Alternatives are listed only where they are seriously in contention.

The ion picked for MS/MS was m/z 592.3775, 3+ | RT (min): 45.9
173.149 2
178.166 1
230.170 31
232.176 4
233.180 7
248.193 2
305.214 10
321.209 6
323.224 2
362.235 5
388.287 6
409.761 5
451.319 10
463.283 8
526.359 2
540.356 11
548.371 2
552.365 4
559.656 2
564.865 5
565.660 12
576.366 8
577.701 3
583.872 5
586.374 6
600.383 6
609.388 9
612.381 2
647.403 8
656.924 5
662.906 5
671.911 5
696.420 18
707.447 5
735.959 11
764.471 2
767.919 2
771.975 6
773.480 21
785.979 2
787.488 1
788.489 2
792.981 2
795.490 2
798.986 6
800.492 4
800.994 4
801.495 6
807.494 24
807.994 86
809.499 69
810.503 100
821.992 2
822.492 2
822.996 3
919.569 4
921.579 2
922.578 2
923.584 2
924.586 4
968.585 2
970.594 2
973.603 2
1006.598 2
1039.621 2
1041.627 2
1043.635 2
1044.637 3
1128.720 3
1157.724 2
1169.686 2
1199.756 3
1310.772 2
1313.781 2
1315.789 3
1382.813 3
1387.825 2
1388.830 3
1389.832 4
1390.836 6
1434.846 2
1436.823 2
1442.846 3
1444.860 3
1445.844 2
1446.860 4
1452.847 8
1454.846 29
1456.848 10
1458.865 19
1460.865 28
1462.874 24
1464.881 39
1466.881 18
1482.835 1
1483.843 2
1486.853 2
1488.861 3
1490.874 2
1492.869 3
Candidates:
#1 (tmtpro)-GTIAK(tmtpro)SGTK(tmtpro) (99%)
Formula: C60[13C]21H142N14[15N]6O22; Mass error: -1.5 ppm; Bond coverage: 8 of 8; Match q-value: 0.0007; Measured neutral mass: 1774.111 Da; Specificity: one end was not made by the enzyme
Annotation:
696.420: y4
540.356: b5(2+)
451.319: y1
305.214: cleaved tag
609.388: y3
576.366: b3
647.403: b4
463.283: b2
600.383: y6(2+)
586.374: precursor-H2O(3+)
656.924: y7(2+)
662.906: b8(2+)
362.235: b1
583.872: b6(2+)
564.865: y5(2+)
707.447: y8(2+)
552.365: y2
1199.756: y6
1128.720: y5
612.381: b7(2+)
548.371: a3

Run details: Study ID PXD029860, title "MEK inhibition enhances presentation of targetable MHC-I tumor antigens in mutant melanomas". Sample source (organism): Homo sapiens. MHC-I peptide immunoprecipitation from melanoma cell lines treated with MEK inhibitors (binimetinib or trametinib), multiplexed quantitative LC-MS/MS on Orbitrap Q Exactive HF-X or Orbitrap Exploris 480. Experimental condition: strain: SK-MEL-28; material: melanoma cells. The sample was digested using trypsin. How were the spectra acquired? On Orbitrap Exploris 480, using HCD.